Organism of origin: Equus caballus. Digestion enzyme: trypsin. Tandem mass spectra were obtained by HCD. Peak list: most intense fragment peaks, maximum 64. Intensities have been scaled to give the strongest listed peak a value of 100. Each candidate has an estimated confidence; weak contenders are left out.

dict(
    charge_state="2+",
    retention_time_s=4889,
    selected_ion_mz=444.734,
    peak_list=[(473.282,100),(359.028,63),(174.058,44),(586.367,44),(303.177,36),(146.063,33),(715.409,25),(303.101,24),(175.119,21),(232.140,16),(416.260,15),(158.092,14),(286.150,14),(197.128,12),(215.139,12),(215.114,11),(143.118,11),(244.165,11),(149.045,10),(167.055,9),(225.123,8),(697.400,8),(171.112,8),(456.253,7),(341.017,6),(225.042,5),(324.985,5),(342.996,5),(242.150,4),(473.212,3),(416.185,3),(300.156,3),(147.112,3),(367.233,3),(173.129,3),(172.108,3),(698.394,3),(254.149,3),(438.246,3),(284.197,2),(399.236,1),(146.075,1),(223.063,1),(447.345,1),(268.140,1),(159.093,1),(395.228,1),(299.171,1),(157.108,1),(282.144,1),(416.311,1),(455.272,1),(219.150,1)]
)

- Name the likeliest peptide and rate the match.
  [Acetyl]-MELGLAGR, probability 0.99

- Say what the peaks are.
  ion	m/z
internal LG-CO	143.118
a_1	146.063
y_1-H2O	157.108
y_1-NH3	158.092
internal LG	171.112
b_1	174.058
y_1	175.119
y_2-NH3	215.114
y_2	232.140
internal GLA	242.150
internal ELG-H2O	282.144
internal LGL	284.197
y_3-NH3	286.150
internal GLAG	299.171
internal ELG	300.156
b_2	303.101
y_3	303.177
y_4-NH3	399.236
b_3	416.185
y_4	416.260
y_5-NH3	456.253
y_5	473.282
y_6	586.367
y_7-H2O	697.400
y_7	715.409

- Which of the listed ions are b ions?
  b1, b2 and b3.

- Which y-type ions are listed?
  y1, y2, y3, y4, y5, y6 and y7.

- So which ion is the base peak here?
  m/z: 473.282 | Ion: y_5 | Description: the last 5 residues (GLAGR), charge 1+